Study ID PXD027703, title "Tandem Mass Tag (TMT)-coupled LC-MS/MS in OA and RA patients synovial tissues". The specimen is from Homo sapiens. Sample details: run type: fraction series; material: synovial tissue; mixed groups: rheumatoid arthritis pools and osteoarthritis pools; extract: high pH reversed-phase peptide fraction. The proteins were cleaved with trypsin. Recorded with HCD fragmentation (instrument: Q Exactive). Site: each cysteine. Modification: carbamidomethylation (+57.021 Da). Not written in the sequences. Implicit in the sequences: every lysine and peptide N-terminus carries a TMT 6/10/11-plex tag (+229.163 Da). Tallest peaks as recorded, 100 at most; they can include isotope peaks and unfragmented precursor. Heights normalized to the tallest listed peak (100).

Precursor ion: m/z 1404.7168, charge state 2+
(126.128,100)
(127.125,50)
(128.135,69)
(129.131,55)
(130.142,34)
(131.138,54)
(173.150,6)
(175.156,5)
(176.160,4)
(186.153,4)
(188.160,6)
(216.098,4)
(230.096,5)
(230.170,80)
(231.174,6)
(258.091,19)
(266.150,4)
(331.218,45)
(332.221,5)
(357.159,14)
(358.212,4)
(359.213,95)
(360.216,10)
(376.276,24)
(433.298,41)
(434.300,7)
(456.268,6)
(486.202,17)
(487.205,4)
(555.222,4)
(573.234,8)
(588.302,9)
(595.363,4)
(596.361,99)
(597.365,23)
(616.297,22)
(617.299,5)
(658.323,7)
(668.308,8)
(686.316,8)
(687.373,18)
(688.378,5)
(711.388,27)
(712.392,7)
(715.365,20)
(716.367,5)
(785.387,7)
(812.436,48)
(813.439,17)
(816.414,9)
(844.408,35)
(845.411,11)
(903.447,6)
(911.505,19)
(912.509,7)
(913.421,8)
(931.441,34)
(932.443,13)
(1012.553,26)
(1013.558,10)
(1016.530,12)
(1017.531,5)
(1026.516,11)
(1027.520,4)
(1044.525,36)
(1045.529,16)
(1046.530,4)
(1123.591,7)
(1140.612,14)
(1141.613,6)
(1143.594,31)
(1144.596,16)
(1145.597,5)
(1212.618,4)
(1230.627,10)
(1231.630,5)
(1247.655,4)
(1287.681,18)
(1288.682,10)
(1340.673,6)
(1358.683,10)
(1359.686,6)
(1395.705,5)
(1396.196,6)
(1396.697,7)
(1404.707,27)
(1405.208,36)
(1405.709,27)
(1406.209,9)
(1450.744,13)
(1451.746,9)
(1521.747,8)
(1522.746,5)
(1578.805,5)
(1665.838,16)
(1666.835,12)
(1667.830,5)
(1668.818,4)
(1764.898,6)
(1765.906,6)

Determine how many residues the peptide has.
It contains 20 residues.

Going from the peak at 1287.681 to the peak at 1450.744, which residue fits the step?
The difference is 163.063, which corresponds to tyrosine (Y), residue mass 163.063.

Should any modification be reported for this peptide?
No, nothing to report.

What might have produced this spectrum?
#1 EPCVESLVSQYFQTVTDYGK [almost certain]

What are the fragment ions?
mz,ion
376.276,y1
433.298,y2
596.361,y3
711.388,y4
812.436,y5
911.505,y6
1012.553,y7
1140.612,y8
1287.681,y9
1450.744,y10
1578.805,y11
1665.838,y12
1764.898,y13
359.213,b1
456.268,b2
616.297,b3
715.365,b4
844.408,b5
931.441,b6
1044.525,b7
1143.594,b8
1230.627,b9
1358.683,b10
1521.747,b11
1123.591,y8-NH3
1026.516,b7-H2O
1212.618,b9-H2O
1340.673,b10-H2O
331.218,a1
588.302,a3
687.373,a4
816.414,a5
903.447,a6
1016.530,a7
1395.705,precursor-H2O++
1404.707,precursor++
216.098,int(SQ)
230.096,int(PC-CO)
258.091,int(PC)
357.159,int(PCV)
486.202,int(PCVE)
573.234,int(PCVES)
686.316,int(PCVESL)
230.170,tag ion
126.128,reporter
127.125,reporter
128.135,reporter
129.131,reporter
130.142,reporter
131.138,reporter
231.174,tag ion isotope
332.221,a1 isotope
360.216,b1 isotope
434.300,y2 isotope
487.205,int(PCVE) isotope
597.365,y3 isotope
617.299,b3 isotope
688.378,a4 isotope
712.392,y4 isotope
716.367,b4 isotope
813.439,y5 isotope
845.411,b5 isotope
912.509,y6 isotope
932.443,b6 isotope
1013.558,y7 isotope
1017.531,a7 isotope
1027.520,b7-H2O isotope
1045.529,b7 isotope
1046.530,b7 2nd isotope
1141.613,y8 isotope
1144.596,b8 isotope
1145.597,b8 2nd isotope
1231.630,b9 isotope
1288.682,y9 isotope
1359.686,b10 isotope
1396.196,precursor-H2O++ isotope
1396.697,precursor-H2O++ 2nd isotope
1405.208,precursor++ isotope
1405.709,precursor++ 2nd isotope
1406.209,precursor++ 3rd isotope
1451.746,y10 isotope
1522.746,b11 isotope
1666.835,y12 isotope
1667.830,y12 2nd isotope
1765.906,y13 isotope

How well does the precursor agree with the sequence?
Using the theoretical m/z of 1404.7119, one obtains an error of +3.5 ppm.

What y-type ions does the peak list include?
y1, y2, y3, y4, y5, y6, y7, y8, y9, y10, y11, y12 and y13.

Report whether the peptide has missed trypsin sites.
No site was missed.

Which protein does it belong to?
Apolipoprotein A-II (APOA2, P02652), residues 27 to 46.